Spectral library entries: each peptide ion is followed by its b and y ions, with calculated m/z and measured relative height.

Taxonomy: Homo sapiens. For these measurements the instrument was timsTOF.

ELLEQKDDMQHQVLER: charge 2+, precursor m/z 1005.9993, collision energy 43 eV
485.261	735 [b4],
516.314	431 [y4],
613.319	999 [b5],
644.373	470 [y5],
781.432	372 [y6],
856.441	333 [b7],
909.490	568 [y7],
971.468	382 [b8],
1040.531	450 [y8],
1155.557	264 [y9]

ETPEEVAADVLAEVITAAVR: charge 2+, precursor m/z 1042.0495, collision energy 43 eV
416.262	793 [y4],
457.193	588 [b4],
517.309	725 [y5],
630.393	421 [y6],
685.304	323 [b6],
729.462	989 [y7],
756.341	999 [b7],
827.378	372 [b8],
858.504	509 [y8],
929.541	901 [y9],
942.405	774 [b9],
1041.474	842 [b10],
1042.625	637 [y10],
1141.694	568 [y11],
1327.758	401 [y13],
1398.795	539 [y14],
1566.790	353 [b15]

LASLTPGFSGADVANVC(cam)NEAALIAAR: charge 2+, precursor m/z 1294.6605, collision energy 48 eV
317.193	516 [y3],
385.245	999 [b4],
486.292	524 [b5],
614.398	416 [y6],
640.366	591 [b7],
685.436	741 [y7],
787.435	508 [b8],
814.478	616 [y8],
874.467	500 [b9],
1002.525	400 [b11],
1187.620	283 [y11],
1287.658	350 [b14]

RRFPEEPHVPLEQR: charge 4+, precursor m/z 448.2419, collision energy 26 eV
303.178	469 [y2],
408.212	506 [b6^2],
432.220	108 [y3],
456.738	431 [b7^2],
525.267	755 [b8^2],
545.304	224 [y4],
557.331	419 [b4],
574.802	348 [b9^2],
642.357	999 [y5],
741.425	224 [y6],
815.416	104 [b6],
912.469	182 [b7],
975.537	270 [y8]

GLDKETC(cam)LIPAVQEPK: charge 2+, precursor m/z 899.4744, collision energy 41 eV
244.166	340 [y2],
373.208	999 [y3],
501.267	885 [y4],
543.277	863 [b5],
600.335	647 [y5],
644.325	829 [b6],
768.425	613 [y7],
804.356	443 [b7],
881.509	965 [y8],
917.440	942 [b8],
994.593	942 [y9],
1030.524	897 [b9],
1198.614	500 [b11],
1384.714	681 [y12]

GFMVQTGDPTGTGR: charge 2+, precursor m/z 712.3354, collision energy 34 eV
205.097	274 [b2],
333.188	258 [y3],
336.138	893 [b3],
390.210	174 [y4],
435.206	221 [b4],
491.257	345 [y5],
563.265	187 [b5],
588.310	999 [y6],
664.312	277 [b6],
703.337	794 [y7],
760.358	162 [y8],
836.361	252 [b8],
861.406	519 [y9],
989.465	579 [y10],
1034.461	143 [b10],
1088.533	380 [y11],
1219.574	81 [y12],
1249.552	93 [b13]

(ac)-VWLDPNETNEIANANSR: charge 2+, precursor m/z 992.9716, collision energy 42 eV
328.166	881 [b2],
441.250	454 [b3],
447.231	445 [y4],
556.277	826 [b4],
561.274	627 [y5],
632.311	972 [y6],
745.395	509 [y7],
874.438	390 [y8],
988.481	899 [y9],
997.463	654 [b8],
1089.528	999 [y10],
1218.571	363 [y11],
1240.548	663 [b10],
1332.614	472 [y12],
1429.667	790 [y13],
1544.694	418 [y14],
1657.778	418 [y15]

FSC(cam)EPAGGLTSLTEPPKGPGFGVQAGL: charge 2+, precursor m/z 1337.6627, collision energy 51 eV
524.181	513 [b4],
544.309	548 [y6],
845.452	469 [y9],
919.398	380 [b9],
1030.568	300 [y11],
1127.621	999 [y12],
1224.674	424 [y13],
1450.652	416 [b14],
1454.764	389 [y15]

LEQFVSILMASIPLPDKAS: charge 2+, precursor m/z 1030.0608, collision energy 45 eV
305.182	42 [y3],
371.193	404 [b3],
420.209	184 [y4],
517.262	608 [y5],
518.261	237 [b4],
617.329	256 [b5],
630.346	125 [y6],
704.361	154 [b6],
727.398	999 [y7],
817.445	237 [b7],
840.483	103 [y8],
927.515	228 [y9],
930.529	237 [b8],
998.552	126 [y10],
1061.570	96 [b9],
1129.592	170 [y11],
1132.607	100 [b10],
1219.639	68 [b11],
1242.676	163 [y12],
1332.723	64 [b12],
1355.760	97 [y13],
1442.792	197 [y14],
1541.861	128 [y15],
1542.860	61 [b14],
1688.929	44 [y16]